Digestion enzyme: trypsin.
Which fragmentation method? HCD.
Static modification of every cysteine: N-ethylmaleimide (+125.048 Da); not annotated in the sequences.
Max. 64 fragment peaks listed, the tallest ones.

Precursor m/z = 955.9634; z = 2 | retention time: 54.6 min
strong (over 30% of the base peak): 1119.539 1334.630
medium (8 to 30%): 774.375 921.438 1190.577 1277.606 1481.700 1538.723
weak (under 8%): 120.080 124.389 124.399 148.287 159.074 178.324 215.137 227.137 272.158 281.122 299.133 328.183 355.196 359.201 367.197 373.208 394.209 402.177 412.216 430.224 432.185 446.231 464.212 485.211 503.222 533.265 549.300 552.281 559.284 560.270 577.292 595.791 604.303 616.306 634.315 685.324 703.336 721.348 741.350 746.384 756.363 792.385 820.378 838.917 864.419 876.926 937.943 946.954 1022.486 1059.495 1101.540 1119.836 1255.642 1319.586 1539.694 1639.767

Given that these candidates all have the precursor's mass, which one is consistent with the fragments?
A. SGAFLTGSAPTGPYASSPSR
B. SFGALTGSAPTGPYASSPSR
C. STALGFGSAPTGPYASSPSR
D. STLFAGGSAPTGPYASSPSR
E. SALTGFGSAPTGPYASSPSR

E, SALTGFGSAPTGPYASSPSR. b and y ions matched in the spectrum: 17 for A, 18 for B, 22 for C, 17 for D and 27 for E.

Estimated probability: 99%
Peak identities: 359.201 = y_3 | 446.231 = y_4 | 533.265 = y_5 | 604.303 = y_6 | 864.419 = y_8 | 921.438 = y_9 | 1022.486 = y_10 | 1119.539 = y_11 | 560.270 = y_11^2 | 1190.577 = y_12 | 595.791 = y_12^2 | 1277.606 = y_13 | 1334.630 = y_14 | 1481.700 = y_15 | 741.350 = y_15^2 | 1538.723 = y_16 | 1639.767 = y_17 | 820.378 = y_17^2 | 876.926 = y_18^2 | 159.074 = b_2 | 272.158 = b_3 | 373.208 = b_4 | 430.224 = b_5 | 577.292 = b_6 | 634.315 = b_7 | 721.348 = b_8 | 792.385 = b_9 | 1101.540 = y_11-H2O | 355.196 = b_4-H2O | 412.216 = b_5-H2O | 559.284 = b_6-H2O | 616.306 = b_7-H2O | 703.336 = b_8-H2O | 774.375 = b_9-H2O | 549.300 = a_6 | 946.954 = precursor-H2O^2 | 215.137 = internal LT | 120.080 = F immonium